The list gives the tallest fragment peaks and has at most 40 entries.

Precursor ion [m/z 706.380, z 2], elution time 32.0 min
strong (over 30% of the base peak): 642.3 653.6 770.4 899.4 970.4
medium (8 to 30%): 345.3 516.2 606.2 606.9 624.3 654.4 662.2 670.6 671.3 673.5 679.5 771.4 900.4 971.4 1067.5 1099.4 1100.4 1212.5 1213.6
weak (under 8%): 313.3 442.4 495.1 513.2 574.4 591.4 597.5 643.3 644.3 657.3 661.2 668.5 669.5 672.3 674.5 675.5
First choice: AKLEAEPVNDGLR [99%]
Monoisotopic mass: 1410.7467 Da
Share of listed intensity explained: 70%
Bonds covered: 9 of 12
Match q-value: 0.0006
Observed mass: 1410.745 Da
Stretches of unproven order: N9-D10, G11-R13
Assigned peaks: y7 = 770.4 | y9 = 970.4 | y8 = 899.4 | b6 = 642.3 | y11 = 1212.5 | y7 isotope = 771.4 | y10 = 1099.4 | y12++ = 671.3 | y9 isotope = 971.4 | b6-H2O = 624.3 | y11 isotope = 1213.6 | y3 = 345.3 | b10 = 1067.5 | y8 isotope = 900.4 | y11++ = 606.9 | y10 isotope = 1100.4 | y6 = 673.5 | b6 isotope = 643.3 | b3 = 313.3 | y5 = 574.4 | b5 = 513.2 | b5-H2O = 495.1

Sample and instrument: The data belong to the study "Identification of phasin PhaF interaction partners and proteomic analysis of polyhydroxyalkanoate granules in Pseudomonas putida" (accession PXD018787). Organism: Pseudomonas putida KT2440. Recorded for this sample: strain: KT2440; material: PHA granules; medium: M63 nitrogen-limited minimal medium with 15 mM sodium octanoate; time: 24 hours; extract: sucrose gradient granule isolation. Enzyme: trypsin. MS instrument: LTQ Orbitrap Velos | fragmentation: CID. Fragment masses are of low resolution, good to about 0.5 m/z.